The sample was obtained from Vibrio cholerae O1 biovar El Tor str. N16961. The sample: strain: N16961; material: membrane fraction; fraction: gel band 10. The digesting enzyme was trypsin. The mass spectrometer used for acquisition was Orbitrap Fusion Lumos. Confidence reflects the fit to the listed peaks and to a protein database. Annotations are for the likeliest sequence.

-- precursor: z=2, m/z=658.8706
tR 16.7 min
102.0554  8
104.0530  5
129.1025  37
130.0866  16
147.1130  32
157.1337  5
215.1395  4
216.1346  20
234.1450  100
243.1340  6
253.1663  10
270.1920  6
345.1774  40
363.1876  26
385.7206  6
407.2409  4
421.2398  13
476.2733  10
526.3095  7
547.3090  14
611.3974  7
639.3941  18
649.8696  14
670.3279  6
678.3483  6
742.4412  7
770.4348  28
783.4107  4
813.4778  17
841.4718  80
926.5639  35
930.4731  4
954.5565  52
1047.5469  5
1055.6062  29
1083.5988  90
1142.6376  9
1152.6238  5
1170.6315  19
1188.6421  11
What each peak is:
  147.1130 y1+ +K
  234.1450 y2+ +S
  363.1876 y3+ +E
  476.2733 y4+ +I
  547.3090 y5+ +A
  678.3483 y6+ +M
  1047.5469 y9+ +QQL
  270.1920 b2+ +LR
  526.3095 b4+ +QQ
  639.3941 b5+ +L
  770.4348 b6+ +M
  385.7206 b6++
  841.4718 b7+ +A
  421.2398 b7++
  954.5565 b8+ +I
  1083.5988 b9+ +E
  1170.6315 b10+ +S
  129.1025 y1-H2O+
  130.0866 y1-NH3+
  216.1346 y2-H2O+
  345.1774 y3-H2O+
  253.1663 b2-NH3+
  1152.6238 b10-H2O+
  611.3974 a5+
  742.4412 a6+
  813.4778 a7+
  926.5639 a8+
  1055.6062 a9+
  1142.6376 a10+
  649.8696 p-H2O++
  215.1395 IE-CO internal
  243.1340 IE internal
  102.0554 immonium E
  104.0530 immonium M
Proposed sequence: LRQQLMAIESK (99%)
Mods: none
Elemental formula: C56H101N17O17S
Calculated monoisotopic mass: 1315.7282 Da
Error: -1.2 ppm
Source protein: Phosphate transport regulator (VC_2441, Q9KPD1)
Location: 181-191
Precursor neutral mass: 1315.727 Da